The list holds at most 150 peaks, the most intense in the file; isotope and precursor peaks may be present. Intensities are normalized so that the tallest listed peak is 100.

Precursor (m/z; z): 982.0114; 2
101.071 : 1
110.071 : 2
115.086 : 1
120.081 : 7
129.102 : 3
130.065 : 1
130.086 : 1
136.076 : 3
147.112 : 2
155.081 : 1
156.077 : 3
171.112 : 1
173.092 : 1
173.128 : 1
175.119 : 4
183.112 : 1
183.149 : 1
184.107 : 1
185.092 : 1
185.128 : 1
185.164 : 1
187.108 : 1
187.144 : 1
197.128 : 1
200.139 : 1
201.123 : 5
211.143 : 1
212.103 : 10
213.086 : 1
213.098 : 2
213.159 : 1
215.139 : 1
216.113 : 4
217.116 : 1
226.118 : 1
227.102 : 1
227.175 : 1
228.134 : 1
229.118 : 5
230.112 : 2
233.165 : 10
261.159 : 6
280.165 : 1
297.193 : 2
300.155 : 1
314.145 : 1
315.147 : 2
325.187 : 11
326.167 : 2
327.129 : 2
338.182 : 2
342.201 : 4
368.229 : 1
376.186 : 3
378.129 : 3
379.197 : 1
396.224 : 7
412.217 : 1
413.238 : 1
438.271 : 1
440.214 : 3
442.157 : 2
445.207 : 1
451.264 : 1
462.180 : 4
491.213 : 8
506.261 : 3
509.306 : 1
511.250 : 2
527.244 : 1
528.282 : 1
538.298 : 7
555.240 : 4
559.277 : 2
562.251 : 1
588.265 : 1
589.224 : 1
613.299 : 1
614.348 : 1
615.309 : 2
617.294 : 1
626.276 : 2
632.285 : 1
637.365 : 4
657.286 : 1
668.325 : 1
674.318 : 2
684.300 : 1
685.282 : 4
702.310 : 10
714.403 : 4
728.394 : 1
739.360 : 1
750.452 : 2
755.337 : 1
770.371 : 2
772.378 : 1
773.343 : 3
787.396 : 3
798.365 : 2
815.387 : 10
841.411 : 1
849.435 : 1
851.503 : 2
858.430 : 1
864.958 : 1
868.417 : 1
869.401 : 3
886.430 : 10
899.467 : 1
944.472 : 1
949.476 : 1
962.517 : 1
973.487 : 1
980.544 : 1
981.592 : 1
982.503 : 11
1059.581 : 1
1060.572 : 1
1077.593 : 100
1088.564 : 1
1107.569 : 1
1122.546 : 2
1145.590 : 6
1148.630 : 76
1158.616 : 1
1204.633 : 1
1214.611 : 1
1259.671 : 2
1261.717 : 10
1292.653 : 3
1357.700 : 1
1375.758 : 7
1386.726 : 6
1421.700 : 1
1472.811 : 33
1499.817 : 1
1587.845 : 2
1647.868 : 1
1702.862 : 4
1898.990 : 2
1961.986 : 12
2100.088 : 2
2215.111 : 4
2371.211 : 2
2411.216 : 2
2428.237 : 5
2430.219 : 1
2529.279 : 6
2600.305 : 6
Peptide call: LFDDPNIAPETIVSIYR
How sure: firm
PTMs: none | Monoisotopic mass: 1962.0098 Da | Precursor error: -0.8 ppm | Bond coverage: 14 of 16 | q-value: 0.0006 | Measured neutral mass: 1962.008 Da
Marked peaks: 175.119 [y1] | 338.182 [y2] | 451.264 [y3] | 538.298 [y4] | 637.365 [y5] | 750.452 [y6] | 851.503 [y7] | 1077.593 [y9] | 1148.630 [y10] | 1261.717 [y11] | 1375.758 [y12] | 1472.811 [y13] | 1587.845 [y14] | 1702.862 [y15] | 261.159 [b2] | 376.186 [b3] | 491.213 [b4] | 588.265 [b5] | 702.310 [b6] | 815.387 [b7] | 886.430 [b8] | 1059.581 [y9-18] | 1060.572 [y9-17] | 728.394 [y13-17^2] | 684.300 [b6-18] | 685.282 [b6-17] | 798.365 [b7-17] | 868.417 [b8-18] | 869.401 [b8-17] | 233.165 [a2] | 674.318 [a6] | 787.396 [a7] | 858.430 [a8] | 173.128 [SI-28 internal] | 183.112 [SI-18 internal] | 184.107 [PN-28 internal] | 185.092 [DP-28 internal] | 185.128 [IA internal] | 185.164 [IV-28 internal] | 187.108 [VS internal] | 187.144 [TI-28 internal] | 197.128 [TI-18 internal] | 200.139 [NI-28 internal] | 201.123 [SI internal] | 212.103 [PN internal] | 213.086 [DP internal] | 213.159 [IV internal] | 215.139 [TI internal] | 227.102 [PE internal] | 228.134 [NI internal] | 325.187 [PNI internal] | 327.129 [DPN internal] | 378.129 [FDD internal] | 396.224 [PNIA internal] | 440.214 [DPNI internal] | 442.157 [DDPN internal] | 120.081 [imm F] | 136.076 [imm Y]

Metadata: The sample was prepared from Nicotiana benthamiana. Conditions of this sample: material: leaf nuclear fractions and isolated Cajal bodies; extract: fluorescence-activated sorted nuclei and particles, crosslink reversed; method: label-free, Orbitrap Exploris 480, top20 HCD; pooled peak list. The protease here was trypsin. Fragment m/z values are singly charged equivalents where a charge could be assigned, and as recorded otherwise.